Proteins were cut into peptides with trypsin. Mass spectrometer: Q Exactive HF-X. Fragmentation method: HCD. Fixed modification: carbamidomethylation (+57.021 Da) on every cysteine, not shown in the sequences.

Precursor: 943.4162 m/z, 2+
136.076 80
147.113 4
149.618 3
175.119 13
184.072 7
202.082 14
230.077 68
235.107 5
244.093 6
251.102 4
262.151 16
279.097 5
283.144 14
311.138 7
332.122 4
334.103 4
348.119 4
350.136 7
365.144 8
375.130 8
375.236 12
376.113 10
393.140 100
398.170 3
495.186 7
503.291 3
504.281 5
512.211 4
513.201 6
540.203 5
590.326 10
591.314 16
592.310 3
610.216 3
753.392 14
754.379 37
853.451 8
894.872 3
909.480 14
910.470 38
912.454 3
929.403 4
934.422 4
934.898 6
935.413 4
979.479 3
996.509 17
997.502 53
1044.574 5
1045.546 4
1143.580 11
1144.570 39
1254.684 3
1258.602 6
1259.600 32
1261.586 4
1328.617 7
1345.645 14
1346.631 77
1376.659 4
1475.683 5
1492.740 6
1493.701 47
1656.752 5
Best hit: NDYFSDFSGVYSQ(deam)ISR 0.98
Calculated monoisotopic mass: 1884.8166 Da
Mass error: +0.6 ppm
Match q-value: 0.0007
Observed mass: 1884.818 Da
Peak labels: 393.140 -> b3 | 136.076 -> Imm-Y | 1346.631 -> y12 | 230.077 -> b2 | 997.502 -> y9 | 1493.701 -> y13 | 1144.570 -> y10 | 910.470 -> y8 | 754.379 -> y6 | 1259.600 -> y11 | 591.314 -> y5 | 262.151 -> y2 | 202.082 -> a2 | 283.144 -> int(YF-28) | 175.119 -> y1 | 375.236 -> y3 | 376.113 -> b3-17 | 365.144 -> a3 | 375.130 -> b3-18 | 853.451 -> y7 | 311.138 -> int(YF) | 1328.617 -> y12-18 | 350.136 -> int(FSD) | 513.201 -> int(DYFS) | 934.898 -> prec-17^2+ | 1656.752 -> y14 | 504.281 -> y4 | 1475.683 -> y13-18 | 235.107 -> int(FS) | 251.102 -> int(YS) | 934.422 -> prec-18^2+ | 610.216 -> b5-17 | 979.479 -> y9-18